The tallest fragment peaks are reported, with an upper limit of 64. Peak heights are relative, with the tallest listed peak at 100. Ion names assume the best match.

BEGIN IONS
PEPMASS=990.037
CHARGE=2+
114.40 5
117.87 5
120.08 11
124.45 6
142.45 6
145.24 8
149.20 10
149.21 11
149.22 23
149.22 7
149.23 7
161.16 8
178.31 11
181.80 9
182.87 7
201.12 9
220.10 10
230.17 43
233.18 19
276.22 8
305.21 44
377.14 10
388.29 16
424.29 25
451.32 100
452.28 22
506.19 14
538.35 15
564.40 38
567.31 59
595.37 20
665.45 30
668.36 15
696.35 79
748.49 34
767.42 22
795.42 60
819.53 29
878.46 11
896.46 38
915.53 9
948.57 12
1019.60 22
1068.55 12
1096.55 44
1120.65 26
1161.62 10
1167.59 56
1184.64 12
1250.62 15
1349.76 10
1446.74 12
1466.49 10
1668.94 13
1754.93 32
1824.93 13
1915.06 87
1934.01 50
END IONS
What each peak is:
451.32,y1
564.40,y2
665.45,y3
1184.64,y8
452.28,b1
567.31,b2
696.35,b3
795.42,b4
896.46,b5
1096.55,b7
1167.59,b8
748.49,y4-CH4SO
819.53,y5-CH4SO
948.57,y6-CH4SO
1019.60,y7-CH4SO
1120.65,y8-CH4SO
878.46,b5-H2O
1250.62,b9-CH4SO
424.29,a1
668.36,a3
767.42,a4
1068.55,a7
201.12,int VT
120.08,Imm-F
305.21,cleaved tag
Best match: [TMTpro]-FDEVTAEAM[Oxidation]TLK[TMTpro]
Confidence: 99%
Modifications: a TMTpro tag on the N-terminus, oxidation on M9 and a TMTpro tag on K12 | Share of listed intensity explained: 61% | Backbone bonds with an ion: 10 of 11 | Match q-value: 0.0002 | Organism: Mus musculus | Order not shown by the fragments: A6-E7

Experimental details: Species sampled: Mus musculus. Conditions of this sample: strain: C57BL/6J; genotype: wild type; mixed in run: ages 6, 15, 24 and 30 months. The peptides result from digestion with trypsin. Measurements were performed with Orbitrap Fusion Lumos as the instrument.